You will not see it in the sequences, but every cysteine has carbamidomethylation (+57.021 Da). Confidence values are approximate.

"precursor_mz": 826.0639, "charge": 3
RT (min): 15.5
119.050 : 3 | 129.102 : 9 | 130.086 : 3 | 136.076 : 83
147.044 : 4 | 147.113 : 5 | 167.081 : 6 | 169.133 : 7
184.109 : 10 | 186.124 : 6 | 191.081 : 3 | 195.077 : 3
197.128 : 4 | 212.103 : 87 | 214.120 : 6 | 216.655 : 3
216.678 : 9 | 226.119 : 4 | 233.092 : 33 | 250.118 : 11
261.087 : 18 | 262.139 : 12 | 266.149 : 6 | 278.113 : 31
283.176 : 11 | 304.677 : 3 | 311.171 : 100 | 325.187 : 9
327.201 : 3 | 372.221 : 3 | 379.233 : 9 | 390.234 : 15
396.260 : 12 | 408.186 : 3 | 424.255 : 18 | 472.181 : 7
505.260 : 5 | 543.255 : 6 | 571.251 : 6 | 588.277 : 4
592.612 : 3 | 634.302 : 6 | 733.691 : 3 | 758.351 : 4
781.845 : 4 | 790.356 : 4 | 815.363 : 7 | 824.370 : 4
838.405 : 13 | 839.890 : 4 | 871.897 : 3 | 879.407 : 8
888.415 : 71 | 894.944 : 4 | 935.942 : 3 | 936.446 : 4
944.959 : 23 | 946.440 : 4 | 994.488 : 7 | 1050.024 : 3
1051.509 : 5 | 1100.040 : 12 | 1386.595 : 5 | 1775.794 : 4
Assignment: YNPNVLPVQCTGK(+100.02)RDEDKDK [almost certain]
Modified residues: succinylation on K13 | Theoretical neutral mass: 2475.1700 Da | Error: -0.1 ppm | Intensity explained: 78% | Backbone bonds with an ion: 12 of 19
Interpreted peaks:
311.171: PNV internal
212.103: NP internal
136.076: imm(Y)
888.415: y14^2+
278.113: b2
944.959: y15^2+
424.255: PNVL internal
261.087: b2-NH3
390.234: y3
1100.040: y18^2+
262.139: y2
250.118: a2
184.109: NP-CO internal
325.187: PVQ internal
129.102: y1-H2O
879.407: y14-H2O^2+
472.181: b4-NH3
169.133: PV-CO internal
994.488: y16^2+
571.251: b5-NH3
634.302: y5
214.120: NV internal
186.124: NV-CO internal
147.113: y1
505.260: y4
1051.509: y17^2+
839.890: y13^2+
790.356: y12^2+
197.128: PV internal
781.845: y12-NH3^2+
588.277: b5
936.446: y15-NH3^2+
733.691: y18^3+
327.201: NVL internal
372.221: y3-H2O
935.942: y15-H2O^2+
130.086: y1-NH3

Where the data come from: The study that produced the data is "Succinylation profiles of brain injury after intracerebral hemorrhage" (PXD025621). Origin (species): Mus musculus. The study asks how lysine succinylation of brain proteins changes after intracerebral hemorrhage in mice. Hemorrhage was induced by collagenase injection into the left striatum, with saline-injected sham controls. Brain tissue was taken 3 days later for label-free quantitative succinylproteomics, with three biological replicates per group. Enzyme used for proteolysis: trypsin. Instrument and fragmentation method: Q Exactive HF, HCD.